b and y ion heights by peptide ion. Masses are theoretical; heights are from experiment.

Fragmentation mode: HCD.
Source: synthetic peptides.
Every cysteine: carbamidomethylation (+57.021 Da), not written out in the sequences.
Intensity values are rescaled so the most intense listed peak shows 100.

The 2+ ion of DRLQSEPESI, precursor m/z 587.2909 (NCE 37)
132.10	31	y1
219.13	42	y2
272.14	4	b2
385.22	3	b3
445.23	14	y4
513.28	11	b4
600.31	19	b5
729.35	100	b6
826.41	3	b7
955.45	44	b8
1042.48	6	b9

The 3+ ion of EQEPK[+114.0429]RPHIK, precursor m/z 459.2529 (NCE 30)
147.11	9	y1
258.11	4	b2
260.20	7	y2
325.71	5	y5++
446.78	4	y6++
494.31	8	y4
495.30	100	y7++
559.83	22	y8++
623.85	3	y9++
650.41	3	y5
892.55	2	y6

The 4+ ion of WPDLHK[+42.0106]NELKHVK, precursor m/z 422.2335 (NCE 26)
147.11	8	y1
192.12	2	y3++
246.18	4	y2
312.71	9	y5++
383.24	5	y3
392.23	5	y9+++
429.92	14	y10+++
434.26	2	y7++
468.26	2	y11+++
500.62	100	y12+++
511.34	4	y4
513.94	4	b12+++
519.31	10	y8++
587.84	10	y9++
624.42	2	y5
644.38	10	y10++
701.89	15	y11++
753.46	1	y6
867.50	2	y7

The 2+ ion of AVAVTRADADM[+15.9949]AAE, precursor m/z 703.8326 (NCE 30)
148.06	50	y1
171.11	81	b2
219.10	59	y2
242.15	57	b3
341.22	14	b4
485.75	37	b10++
559.27	100	b11++
594.79	21	b12++
598.37	11	b6
630.31	10	b13++
669.40	15	b7
784.43	32	b8
855.47	22	b9
965.40	8	y9
970.50	72	b10
1066.45	26	y10
1117.53	32	b11
1188.57	44	b12
1236.55	25	y12

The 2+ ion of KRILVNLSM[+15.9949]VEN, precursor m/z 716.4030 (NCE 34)
133.06	84	y1
262.10	21	y2
285.20	18	b2
361.17	18	y3
419.29	26	b7++
462.80	47	b8++
511.37	39	b4
536.32	100	b9++
585.85	37	b10++
610.44	74	b5
650.38	37	b11++
724.48	79	b6
837.57	76	b7
924.60	50	b8
1071.63	74	b9
1170.70	16	b10

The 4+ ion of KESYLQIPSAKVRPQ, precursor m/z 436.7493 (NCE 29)
147.08	2	y1
244.13	3	y2
258.14	8	b2
294.84	4	y8+++
311.17	1	b5++
314.20	1	y5++
345.18	3	b3
349.72	2	y6++
393.24	12	y7++
400.23	4	y3
441.76	100	y8++
498.30	22	y9++
499.30	13	y4
508.24	35	b4
562.33	9	y10++
618.87	1	y11++
621.32	11	b5
627.39	6	y5
698.43	7	y6
749.38	7	b6
785.46	11	y7
882.52	20	y8